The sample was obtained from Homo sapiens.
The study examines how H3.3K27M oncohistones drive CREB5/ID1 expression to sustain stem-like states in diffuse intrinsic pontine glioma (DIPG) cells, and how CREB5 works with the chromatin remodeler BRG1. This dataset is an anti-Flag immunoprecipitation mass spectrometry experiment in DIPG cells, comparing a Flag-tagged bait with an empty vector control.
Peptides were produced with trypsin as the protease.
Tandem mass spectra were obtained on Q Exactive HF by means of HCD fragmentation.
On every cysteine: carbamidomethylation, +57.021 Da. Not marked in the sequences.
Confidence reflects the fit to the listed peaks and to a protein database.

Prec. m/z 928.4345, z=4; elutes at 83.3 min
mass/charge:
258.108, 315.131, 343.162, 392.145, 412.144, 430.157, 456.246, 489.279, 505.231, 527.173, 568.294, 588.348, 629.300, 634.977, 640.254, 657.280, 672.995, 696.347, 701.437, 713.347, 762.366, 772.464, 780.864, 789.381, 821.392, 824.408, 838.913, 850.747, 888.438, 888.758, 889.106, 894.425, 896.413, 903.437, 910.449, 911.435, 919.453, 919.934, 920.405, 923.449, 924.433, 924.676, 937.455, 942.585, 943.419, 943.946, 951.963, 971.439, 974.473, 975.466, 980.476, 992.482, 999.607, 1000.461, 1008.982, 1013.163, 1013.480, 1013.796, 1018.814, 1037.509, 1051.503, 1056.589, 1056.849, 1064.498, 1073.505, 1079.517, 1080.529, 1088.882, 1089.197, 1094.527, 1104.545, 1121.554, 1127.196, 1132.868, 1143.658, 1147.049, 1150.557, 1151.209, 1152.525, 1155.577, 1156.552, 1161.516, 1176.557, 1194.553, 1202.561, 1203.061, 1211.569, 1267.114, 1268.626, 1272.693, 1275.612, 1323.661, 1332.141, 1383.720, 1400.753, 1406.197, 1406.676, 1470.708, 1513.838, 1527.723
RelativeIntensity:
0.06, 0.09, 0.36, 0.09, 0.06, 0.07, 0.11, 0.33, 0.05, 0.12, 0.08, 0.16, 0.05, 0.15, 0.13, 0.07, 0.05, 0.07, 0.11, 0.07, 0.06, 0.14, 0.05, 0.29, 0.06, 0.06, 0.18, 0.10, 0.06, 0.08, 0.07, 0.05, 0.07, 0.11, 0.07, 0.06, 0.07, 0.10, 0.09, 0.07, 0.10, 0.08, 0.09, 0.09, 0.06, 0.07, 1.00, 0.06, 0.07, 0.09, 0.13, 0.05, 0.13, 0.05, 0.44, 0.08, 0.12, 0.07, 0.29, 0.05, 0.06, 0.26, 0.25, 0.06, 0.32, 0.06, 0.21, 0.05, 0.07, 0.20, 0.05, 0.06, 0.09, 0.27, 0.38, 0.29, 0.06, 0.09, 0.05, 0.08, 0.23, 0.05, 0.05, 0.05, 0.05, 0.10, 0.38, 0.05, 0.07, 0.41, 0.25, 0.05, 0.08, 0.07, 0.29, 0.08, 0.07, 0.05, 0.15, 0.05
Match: GGEADNLDEFLKEFENPEVPREDQQQQHQQR
ID confidence: almost certain
Mass error: +2.6 ppm; Explained intensity: 54%; Backbone bonds with an ion: 20 of 30; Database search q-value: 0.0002; Protein match: Double-strand-break repair protein rad21 homolog (RAD21, O60216); Taxon: Homo sapiens; Neutral mass: 3709.709 Da; Order not shown by the fragments: G1-E3, N6-L7, P20-D23, H28-R31
Annotation: y4 = 568.294, y5 = 696.347, y6 = 824.408, y8 = 1080.529, y12(2+) = 789.381, y13(2+) = 838.913, y14(2+) = 903.437, y15(2+) = 951.963, y15(3+) = 634.977, y16(2+) = 1008.982, y16(3+) = 672.995, y17(2+) = 1073.505, y18(2+) = 1147.049, y19(2+) = 1211.569, y20(2+) = 1275.612, y20(3+) = 850.747, y21(2+) = 1332.141, y21(3+) = 888.438, y22(3+) = 937.455, y23(3+) = 980.476, y24(2+) = 1527.723, y24(3+) = 1018.814, y26(3+) = 1094.527, y27(3+) = 1132.868, y28(3+) = 1156.552, b4 = 315.131, b5 = 430.157, b7 = 657.280, b11 = 1161.516, y12-NH3(2+) = 780.864, y14-H2O(2+) = 894.425, y16-NH3(2+) = 1000.461, y17-H2O(2+) = 1064.498, y19-H2O(2+) = 1202.561, y19-NH3(2+) = 1203.061, y20-NH3(2+) = 1267.114, b5-H2O = 412.144, b6-NH3 = 527.173, b7-NH3 = 640.254, GEA internal = 258.108, DNL internal = 343.162, DEF internal = 392.145, LDEF internal = 505.231